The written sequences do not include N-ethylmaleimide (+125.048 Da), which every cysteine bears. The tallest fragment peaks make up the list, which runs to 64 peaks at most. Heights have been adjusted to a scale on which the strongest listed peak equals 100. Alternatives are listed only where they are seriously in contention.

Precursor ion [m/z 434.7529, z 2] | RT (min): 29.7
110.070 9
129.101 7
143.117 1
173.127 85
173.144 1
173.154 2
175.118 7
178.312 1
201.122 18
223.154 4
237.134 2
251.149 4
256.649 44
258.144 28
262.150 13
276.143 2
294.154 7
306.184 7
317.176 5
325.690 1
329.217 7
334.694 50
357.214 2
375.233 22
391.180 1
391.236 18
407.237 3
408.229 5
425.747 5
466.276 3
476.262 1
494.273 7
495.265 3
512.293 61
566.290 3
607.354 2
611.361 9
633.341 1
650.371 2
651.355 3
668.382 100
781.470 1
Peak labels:
| m/z | ion |
|---|---|
| 175.118 | y1+ +R |
| 262.150 | y2+ +S |
| 375.233 | y3+ +I |
| 512.293 | y4+ +H |
| 256.649 | y4++ |
| 611.361 | y5+ +V |
| 306.184 | y5++ |
| 668.382 | y6+ +G |
| 334.694 | y6++ |
| 781.470 | y7+ +L |
| 391.236 | y7++ |
| 201.122 | b2+ +SL |
| 258.144 | b3+ +G |
| 357.214 | b4+ +V |
| 494.273 | b5+ +H |
| 607.354 | b6+ +I |
| 495.265 | y4-NH3+ |
| 650.371 | y6-H2O+ |
| 651.355 | y6-NH3+ |
| 325.690 | y6-H2O++ |
| 476.262 | b5-H2O+ |
| 173.127 | a2+ |
| 329.217 | a4+ |
| 466.276 | a5+ |
| 425.747 | precursor-H2O++ |
| 223.154 | int HI-CO |
| 237.134 | int VH |
| 251.149 | int HI |
| 294.154 | int GVH |
| 407.237 | int LGVH |
| 110.070 | imm H |
Peptide: SLGVHISR [firm, 99%]
Elemental formula: C37H65N13O11; Precursor mass error: -1.6 ppm; Bonds covered: 7 of 7; Stretches of unproven order: none

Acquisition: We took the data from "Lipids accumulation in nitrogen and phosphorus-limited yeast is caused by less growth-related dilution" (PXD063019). Organisms in this study: Yarrowia lipolytica and Rhodotorula toruloides. Recorded for this sample: strain: IFO0880; material: cells; method: label-free data-dependent acquisition, Orbitrap Fusion Lumos. The peptides result from digestion with trypsin. Ion dissociation was performed by HCD.